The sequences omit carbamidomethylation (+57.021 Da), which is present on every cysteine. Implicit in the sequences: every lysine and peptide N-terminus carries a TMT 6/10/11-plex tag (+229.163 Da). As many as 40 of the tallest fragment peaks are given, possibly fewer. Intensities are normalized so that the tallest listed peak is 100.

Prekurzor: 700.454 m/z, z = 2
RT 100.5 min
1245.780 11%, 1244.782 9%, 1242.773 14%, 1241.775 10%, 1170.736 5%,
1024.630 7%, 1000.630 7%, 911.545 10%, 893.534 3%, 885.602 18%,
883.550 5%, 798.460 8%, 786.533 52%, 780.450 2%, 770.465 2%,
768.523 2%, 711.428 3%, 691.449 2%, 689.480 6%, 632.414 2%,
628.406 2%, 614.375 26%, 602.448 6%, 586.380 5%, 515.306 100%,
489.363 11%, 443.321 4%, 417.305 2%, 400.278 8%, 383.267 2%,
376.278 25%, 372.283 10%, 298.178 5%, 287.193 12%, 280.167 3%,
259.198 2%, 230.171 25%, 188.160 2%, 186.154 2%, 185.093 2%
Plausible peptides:
  GIDVPSLIK (high)
Modified residues: only the fixed ones; Formula: C59[13C]8H116N12[15N]2O17; Monoisotopic mass: 1398.8852 Da; Matched intensity: 85%; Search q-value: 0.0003; Protein: DUF1858 domain-containing protein (Dhaf_1071, B8FZQ7); Position in protein: 48-56; Observed mass: 1398.893 Da; Specificity: one end was not made by the enzyme; Residues the ladder does not order: none
Ions assigned:
376.278,y1
489.363,y2
602.448,y3
689.480,y4
786.533,y5
885.602,y6
1000.630,y7
287.193,b1
400.278,b2
515.306,b3
614.375,b4
711.428,b5
798.460,b6
911.545,b7
1024.630,b8
768.523,y5-H2O
780.450,b6-H2O
893.534,b7-H2O
259.198,a1
372.283,a2
586.380,a4
770.465,a6
883.550,a7
691.449,parent-H2O²⁺
185.093,int(PS)
280.167,int(PSL-H2O)
298.178,int(PSL)
230.171,tag ion

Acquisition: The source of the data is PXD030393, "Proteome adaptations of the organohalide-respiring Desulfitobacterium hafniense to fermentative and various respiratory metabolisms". Biological source: Desulfitobacterium hafniense DCB-2. Recorded for this sample: strain: DCB-2; material: cells; extract: OFF-Gel peptide fraction; fraction: 06. Proteolysis was carried out with trypsin. Peptides were fragmented with HCD and the spectra were recorded on Orbitrap Fusion Lumos.